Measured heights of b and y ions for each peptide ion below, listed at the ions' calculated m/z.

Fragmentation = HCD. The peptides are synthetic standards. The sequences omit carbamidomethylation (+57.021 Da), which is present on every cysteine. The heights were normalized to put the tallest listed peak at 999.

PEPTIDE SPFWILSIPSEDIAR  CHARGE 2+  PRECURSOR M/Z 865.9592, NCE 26
787.394|999 <y7>
1100.595|695 <y10>
987.511|597 <y9>
1213.679|362 <y11>
518.240|307 <b4>
631.324|301 <b5>
900.479|219 <y8>
332.160|214 <b3>
744.408|173 <b6>
1399.758|118 <y12>
185.092|60 <b2>
831.440|51 <b7>
944.524|34 <b8>
1546.826|32 <y13>
359.240|31 <y3>
474.267|26 <y4>
690.342|19 <y6>
175.119|16 <y1>
822.443|15 <y14^2>
246.156|11 <y2>
773.917|6 <y13^2>

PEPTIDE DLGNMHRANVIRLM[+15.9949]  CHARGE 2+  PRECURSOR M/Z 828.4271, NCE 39
166.053|999 <y1>
505.235|606 <b9^2>
689.362|510 <b12^2>
554.769|364 <b10^2>
229.118|355 <b2>
400.183|241 <b4>
1108.532|166 <b10>
286.140|148 <b3>
770.914|137 <y13^2>
279.137|113 <y2>
745.904|109 <b13^2>
1221.616|103 <b11>
531.223|99 <b5>
832.471|85 <y7>
611.311|84 <b11^2>
824.383|78 <b7>
448.214|61 <b8^2>

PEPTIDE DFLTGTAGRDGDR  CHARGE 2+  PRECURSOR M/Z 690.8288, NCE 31
633.315|999 <y12^2>
347.167|424 <y3>
175.119|421 <y1>
1034.490|290 <b10>
1206.539|286 <b12>
263.103|273 <b2>
376.187|77 <b3>
503.239|69 <y10^2>
919.463|62 <b9>
559.781|61 <y11^2>
1091.512|58 <b11>
477.234|49 <b4>
462.194|37 <y4>
452.715|33 <y9^2>
373.681|23 <y7^2>
1005.471|22 <y10>

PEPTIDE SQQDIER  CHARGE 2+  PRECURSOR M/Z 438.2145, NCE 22
660.331|999 <y5>
216.098|536 <b2>
532.273|235 <y4>
417.246|65 <y3>
394.698|65 <y6^2>
304.162|60 <y2>
344.156|48 <b3>
175.119|41 <y1>
330.669|33 <y5^2>
459.183|23 <b4>
572.267|9 <b5>
701.310|6 <b6>
788.390|5 <y6>

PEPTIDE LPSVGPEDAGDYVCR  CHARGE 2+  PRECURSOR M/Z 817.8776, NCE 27
761.336|999 <y14^2>
1238.511|910 <y11>
1181.489|485 <y10>
1424.611|250 <y13>
840.367|232 <y7>
591.248|211 <y10^2>
298.176|191 <b3>
619.759|181 <y11^2>
597.281|173 <y4>
669.293|166 <y12^2>
211.144|164 <b2>
955.394|156 <y8>
769.330|143 <y6>
397.245|142 <b4>
175.119|137 <y1>
1337.579|130 <y12>
795.388|120 <b8>
454.266|95 <b5>
712.809|62 <y13^2>
1038.474|57 <b11>
335.150|54 <y2>
1084.436|44 <y9>

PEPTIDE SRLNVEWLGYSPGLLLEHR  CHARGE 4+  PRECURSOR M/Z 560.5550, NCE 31
699.378|999 <b6>
467.777|972 <y8^2>
934.547|541 <y8>
885.458|536 <b7>
621.336|429 <y11^2>
511.293|418 <y9^2>
570.336|334 <b5>
667.389|300 <y5>
554.305|273 <y4>
837.494|213 <y7>
471.267|212 <b4>
312.178|180 <y2>
441.220|164 <y3>
677.878|154 <y12^2>
1021.579|138 <y9>
443.233|105 <b7^2>
780.473|85 <y6>
175.119|84 <y1>
1241.664|67 <y11>
592.825|64 <y10^2>
419.251|46 <y7^2>
770.917|41 <y13^2>
350.193|26 <b6^2>
499.775|25 <b8^2>
1055.563|25 <b9>
244.140|22 <b2>
390.740|21 <y6^2>
701.859|9 <b12^2>
528.285|9 <b9^2>
1184.642|8 <y10>
285.672|6 <b5^2>
236.137|4 <b4^2>

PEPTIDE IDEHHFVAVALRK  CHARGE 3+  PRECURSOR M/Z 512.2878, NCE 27
711.386|999 <y12^2>
657.441|732 <y6>
487.335|500 <y4>
475.230|430 <b8^2>
586.404|424 <y5>
439.711|395 <b7^2>
653.873|353 <y11^2>
390.177|300 <b6^2>
589.351|179 <y10^2>
229.118|175 <b2>
779.347|171 <b6>
520.822|168 <y9^2>
632.279|163 <b5>
329.224|152 <y6^2>
949.453|145 <b8>
416.298|141 <y3>
756.509|138 <y7>
293.705|118 <y5^2>
524.764|90 <b9^2>
878.416|77 <b7>
452.292|57 <y8^2>
378.758|56 <y7^2>
903.577|52 <y8>
560.283|44 <b10^2>
694.875|40 <b12^2>
244.171|39 <y4^2>
1040.636|34 <y9>
303.214|30 <y2>
316.643|28 <b5^2>
495.220|12 <b4>
147.113|12 <y1>
358.161|11 <b3>

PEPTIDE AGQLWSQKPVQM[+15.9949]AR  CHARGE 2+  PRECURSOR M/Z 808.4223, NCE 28
717.371|999 <y6>
1060.557|523 <y9>
257.124|493 <b3>
845.466|282 <y7>
623.822|273 <y10^2>
1246.636|266 <y10>
370.208|262 <b4>
556.288|262 <b5>
680.364|203 <y11^2>
973.525|150 <y8>
771.378|142 <b7>
744.393|133 <y12^2>
899.473|131 <b8>
643.320|118 <b6>
175.119|95 <y1>
521.250|77 <y4>
772.904|69 <y13^2>
530.782|68 <y9^2>
1223.653|47 <b11>
1359.720|41 <y11>
393.191|35 <y3>
246.156|35 <y2>
1095.595|32 <b10>
129.066|24 <b2>

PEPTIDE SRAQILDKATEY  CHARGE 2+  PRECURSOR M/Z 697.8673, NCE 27
607.330|999 <b11^2>
784.431|718 <b7>
669.404|652 <b6>
983.563|522 <b9>
912.526|504 <b8>
542.809|461 <b10^2>
492.285|382 <b9^2>
556.320|370 <b5>
611.304|190 <y5>
412.171|176 <y3>
1084.611|169 <b10>
726.330|160 <y6>
443.236|110 <b4>
311.124|89 <y2>
483.209|86 <y4>
1151.594|67 <y10>
839.415|63 <y7>
182.081|61 <y1>
456.767|57 <b8^2>